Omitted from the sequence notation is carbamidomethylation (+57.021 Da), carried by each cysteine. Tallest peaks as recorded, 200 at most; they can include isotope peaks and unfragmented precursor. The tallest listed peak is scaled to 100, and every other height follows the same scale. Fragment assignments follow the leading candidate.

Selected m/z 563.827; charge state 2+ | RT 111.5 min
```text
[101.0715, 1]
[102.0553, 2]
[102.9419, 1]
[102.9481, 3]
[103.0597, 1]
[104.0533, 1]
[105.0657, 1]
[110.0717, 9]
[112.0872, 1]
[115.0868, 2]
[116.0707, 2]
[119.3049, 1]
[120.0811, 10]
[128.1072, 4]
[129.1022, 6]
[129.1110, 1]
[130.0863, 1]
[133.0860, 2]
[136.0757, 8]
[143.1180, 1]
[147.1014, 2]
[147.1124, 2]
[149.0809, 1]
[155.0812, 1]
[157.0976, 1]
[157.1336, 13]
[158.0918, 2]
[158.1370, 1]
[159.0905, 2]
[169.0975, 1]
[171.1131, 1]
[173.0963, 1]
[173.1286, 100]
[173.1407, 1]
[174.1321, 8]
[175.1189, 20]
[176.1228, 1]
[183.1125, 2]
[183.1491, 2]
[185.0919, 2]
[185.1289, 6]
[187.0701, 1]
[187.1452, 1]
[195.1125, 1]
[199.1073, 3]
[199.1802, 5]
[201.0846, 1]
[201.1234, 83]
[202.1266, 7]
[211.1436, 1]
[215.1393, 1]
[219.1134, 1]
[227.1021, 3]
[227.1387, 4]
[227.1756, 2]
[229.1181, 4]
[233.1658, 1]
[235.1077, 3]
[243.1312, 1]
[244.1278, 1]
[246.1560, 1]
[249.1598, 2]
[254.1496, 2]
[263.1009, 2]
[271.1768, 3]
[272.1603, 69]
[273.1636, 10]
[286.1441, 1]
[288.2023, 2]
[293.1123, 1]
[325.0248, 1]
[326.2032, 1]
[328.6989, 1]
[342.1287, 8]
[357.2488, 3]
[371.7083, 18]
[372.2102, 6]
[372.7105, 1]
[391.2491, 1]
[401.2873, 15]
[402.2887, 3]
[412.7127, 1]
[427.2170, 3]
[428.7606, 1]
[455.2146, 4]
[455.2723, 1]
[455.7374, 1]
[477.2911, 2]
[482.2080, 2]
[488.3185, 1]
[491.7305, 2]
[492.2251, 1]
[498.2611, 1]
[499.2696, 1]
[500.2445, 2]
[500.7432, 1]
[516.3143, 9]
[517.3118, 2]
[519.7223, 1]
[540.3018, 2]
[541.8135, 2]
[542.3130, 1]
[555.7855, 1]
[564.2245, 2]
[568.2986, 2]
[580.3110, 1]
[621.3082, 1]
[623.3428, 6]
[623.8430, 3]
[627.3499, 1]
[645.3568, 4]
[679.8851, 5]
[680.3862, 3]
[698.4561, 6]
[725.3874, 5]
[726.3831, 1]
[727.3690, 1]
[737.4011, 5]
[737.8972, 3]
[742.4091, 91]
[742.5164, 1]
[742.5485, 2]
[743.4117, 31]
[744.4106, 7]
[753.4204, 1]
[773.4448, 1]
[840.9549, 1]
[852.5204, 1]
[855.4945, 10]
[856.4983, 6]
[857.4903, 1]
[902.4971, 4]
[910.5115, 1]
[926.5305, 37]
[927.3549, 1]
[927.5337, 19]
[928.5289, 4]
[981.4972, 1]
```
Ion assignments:
| m/z | ion |
|---|---|
| 102.0553 | immonium E |
| 112.0872 | immonium R-NH3 |
| 157.1336 | internal IA-CO |
| 158.0918 | y1-NH3 |
| 158.1370 | internal IA-CO isotope |
| 173.1286 | a2 |
| 174.1321 | a2 isotope |
| 175.1189 | y1 |
| 176.1228 | y1 isotope |
| 183.1125 | b2-H2O |
| 183.1491 | internal LP-CO |
| 185.1289 | internal IA |
| 199.1073 | internal PE-CO |
| 199.1802 | internal IL-CO |
| 201.1234 | b2 |
| 202.1266 | b2 isotope |
| 211.1436 | internal LP |
| 227.1021 | internal PE |
| 227.1756 | internal IL |
| 229.1181 | internal DI |
| 254.1496 | b3-H2O |
| 271.1768 | y2-NH3 |
| 272.1603 | b3 |
| 273.1636 | b3 isotope |
| 288.2023 | y2 |
| 342.1287 | internal PED |
| 371.7083 | y6++ |
| 372.2102 | y6++ isotope |
| 372.7105 | y6++ 2nd isotope |
| 401.2873 | y3 |
| 402.2887 | y3 isotope |
| 455.2146 | internal LPED |
| 516.3143 | y4 |
| 568.2986 | internal PEDIL |
| 627.3499 | y5-H2O |
| 645.3568 | y5 |
| 725.3874 | y6-NH3 |
| 742.4091 | y6 |
| 743.4117 | y6 isotope |
| 744.4106 | y6 2nd isotope |
| 855.4945 | y7 |
| 856.4983 | y7 isotope |
| 926.5305 | y8 |
| 927.5337 | y8 isotope |
| 928.5289 | y8 2nd isotope |
Peptide: SIALPEDILR [confident]
Modifications: none
Formula: C50H87N13O16
Theoretical neutral mass: 1125.6394 Da
Explained intensity: 78%
Bond coverage: 8 of 9
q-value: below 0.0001
From protein: Flagellar associated protein (CHLRE_09g387689v5, A0A2K3DDV4)
Residues: 702-711
Order taken from the database: S1-I2

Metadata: Derived from Chlamydomonas reinhardtii. The sample: strain: 21gr (CC-1690, mt+); genotype: wild type; material: cilia. The peptides come from proteins digested with trypsin. The peptide ions were fragmented by HCD; the mass spectrometer was Q Exactive HF.